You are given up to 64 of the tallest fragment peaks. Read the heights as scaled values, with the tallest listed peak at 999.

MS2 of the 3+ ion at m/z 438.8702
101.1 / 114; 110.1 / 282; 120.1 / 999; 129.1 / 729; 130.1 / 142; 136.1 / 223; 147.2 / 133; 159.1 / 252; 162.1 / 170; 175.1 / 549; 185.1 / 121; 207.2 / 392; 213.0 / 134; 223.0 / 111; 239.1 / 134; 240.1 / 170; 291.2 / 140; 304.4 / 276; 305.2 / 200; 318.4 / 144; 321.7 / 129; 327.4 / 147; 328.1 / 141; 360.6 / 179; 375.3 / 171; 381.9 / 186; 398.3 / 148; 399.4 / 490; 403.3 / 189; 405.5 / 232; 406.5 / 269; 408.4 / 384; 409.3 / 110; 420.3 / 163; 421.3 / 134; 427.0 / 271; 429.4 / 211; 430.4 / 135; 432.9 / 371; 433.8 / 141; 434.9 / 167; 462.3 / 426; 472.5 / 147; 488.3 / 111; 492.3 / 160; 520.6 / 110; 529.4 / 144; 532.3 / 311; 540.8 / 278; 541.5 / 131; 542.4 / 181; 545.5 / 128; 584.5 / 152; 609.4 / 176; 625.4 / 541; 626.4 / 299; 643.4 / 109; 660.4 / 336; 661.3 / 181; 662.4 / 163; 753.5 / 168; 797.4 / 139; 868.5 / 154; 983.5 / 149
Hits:
* FSPDDKYSAER - very high, 99%
Modified residues: none | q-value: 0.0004 | Taxon: Toxoplasma gondii | Neutral mass: 1313.589 Da | Order not shown by the fragments: A9-E10
Peak identities:
101.1 / 114 "none"; 110.1 / 282 "none"; 120.1 / 999 "immonium F"; 129.1 / 729 "none"; 130.1 / 142 "none"; 136.1 / 223 "immonium Y"; 147.2 / 133 "none"; 159.1 / 252 "none"; 162.1 / 170 "none"; 175.1 / 549 "y1+"; 185.1 / 121 "none"; 207.2 / 392 "a2+"; 213.0 / 134 "none"; 223.0 / 111 "none"; 239.1 / 134 "none"; 240.1 / 170 "none"; 291.2 / 140 "none"; 304.4 / 276 "none"; 305.2 / 200 "none"; 318.4 / 144 "none"; 321.7 / 129 "none"; 327.4 / 147 "none"; 328.1 / 141 "none"; 360.6 / 179 "none"; 375.3 / 171 "y3+"; 381.9 / 186 "none"; 398.3 / 148 "none"; 399.4 / 490 "none"; 403.3 / 189 "none"; 405.5 / 232 "none"; 406.5 / 269 "none"; 408.4 / 384 "none"; 409.3 / 110 "none"; 420.3 / 163 "none"; 421.3 / 134 "none"; 427.0 / 271 "none"; 429.4 / 211 "none"; 430.4 / 135 "none"; 432.9 / 371 "precursor-H2O+++"; 433.8 / 141 "none"; 434.9 / 167 "y7++"; 462.3 / 426 "y4+"; 472.5 / 147 "none"; 488.3 / 111 "none"; 492.3 / 160 "y8++"; 520.6 / 110 "none"; 529.4 / 144 "none"; 532.3 / 311 "none"; 540.8 / 278 "y9++"; 541.5 / 131 "none"; 542.4 / 181 "none"; 545.5 / 128 "none"; 584.5 / 152 "y10++"; 609.4 / 176 "none"; 625.4 / 541 "y5+"; 626.4 / 299 "none"; 643.4 / 109 "none"; 660.4 / 336 "none"; 661.3 / 181 "none"; 662.4 / 163 "none"; 753.5 / 168 "y6+"; 797.4 / 139 "none"; 868.5 / 154 "y7+"; 983.5 / 149 "y8+"

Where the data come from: Sampled organism(s): Toxoplasma gondii. Proteins were proteolysed with trypsin. Data were collected on Orbitrap Eclipse. Fragment masses are of low resolution, good to about 0.5 m/z.